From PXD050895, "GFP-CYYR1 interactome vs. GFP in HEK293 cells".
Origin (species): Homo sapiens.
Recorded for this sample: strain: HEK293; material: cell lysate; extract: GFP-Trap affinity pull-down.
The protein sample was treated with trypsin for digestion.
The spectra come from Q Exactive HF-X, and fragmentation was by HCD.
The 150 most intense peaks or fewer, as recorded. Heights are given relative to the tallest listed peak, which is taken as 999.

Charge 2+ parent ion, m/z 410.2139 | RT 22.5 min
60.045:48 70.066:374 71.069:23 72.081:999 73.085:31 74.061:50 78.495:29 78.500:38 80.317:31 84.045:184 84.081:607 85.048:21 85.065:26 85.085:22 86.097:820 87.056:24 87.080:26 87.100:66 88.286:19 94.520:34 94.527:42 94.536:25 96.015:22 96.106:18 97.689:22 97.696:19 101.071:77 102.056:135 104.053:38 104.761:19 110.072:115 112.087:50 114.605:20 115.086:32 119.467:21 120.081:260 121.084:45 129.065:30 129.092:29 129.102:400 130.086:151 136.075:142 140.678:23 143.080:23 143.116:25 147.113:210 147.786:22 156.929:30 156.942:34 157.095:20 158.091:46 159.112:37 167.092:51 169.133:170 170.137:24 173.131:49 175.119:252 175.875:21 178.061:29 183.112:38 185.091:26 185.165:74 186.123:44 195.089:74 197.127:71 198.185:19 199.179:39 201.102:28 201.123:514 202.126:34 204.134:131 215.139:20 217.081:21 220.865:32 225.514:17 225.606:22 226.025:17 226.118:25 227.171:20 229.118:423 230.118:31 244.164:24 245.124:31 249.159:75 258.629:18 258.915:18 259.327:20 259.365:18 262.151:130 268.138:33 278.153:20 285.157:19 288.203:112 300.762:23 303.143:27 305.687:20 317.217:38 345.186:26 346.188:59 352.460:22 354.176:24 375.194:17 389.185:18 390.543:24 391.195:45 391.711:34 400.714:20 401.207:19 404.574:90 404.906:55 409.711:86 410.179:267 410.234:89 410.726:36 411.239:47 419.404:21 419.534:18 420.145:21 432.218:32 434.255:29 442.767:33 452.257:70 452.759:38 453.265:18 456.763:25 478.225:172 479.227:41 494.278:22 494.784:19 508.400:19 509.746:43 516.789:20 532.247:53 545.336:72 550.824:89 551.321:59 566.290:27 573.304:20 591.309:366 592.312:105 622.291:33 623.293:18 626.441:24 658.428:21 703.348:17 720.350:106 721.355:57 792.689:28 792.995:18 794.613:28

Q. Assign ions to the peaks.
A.
- 175.119: y1
- 262.151: y2
- 391.195: y3
- 478.225: y4
- 591.309: y5
- 720.350: y6
- 229.118: b2
- 158.091: y1-NH3
- 245.124: y2-NH3
- 573.304: y5-H2O
- 201.123: a2
- 401.207: p-H2O++
- 217.081: SE internal
- 60.045: imm S
- 72.081: imm V
- 84.045: imm E-H2O
- 86.097: imm L/I
- 102.056: imm E
- 112.087: imm R-NH3
- 73.085: imm V iso1
- 85.048: imm E-H2O iso1
- 87.100: imm L/I iso1
- 202.126: a2 iso1
- 479.227: y4 iso1
- 592.312: y5 iso1
- 721.355: y6 iso1

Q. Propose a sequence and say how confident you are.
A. VELSESR
Assignment confidence: 0.99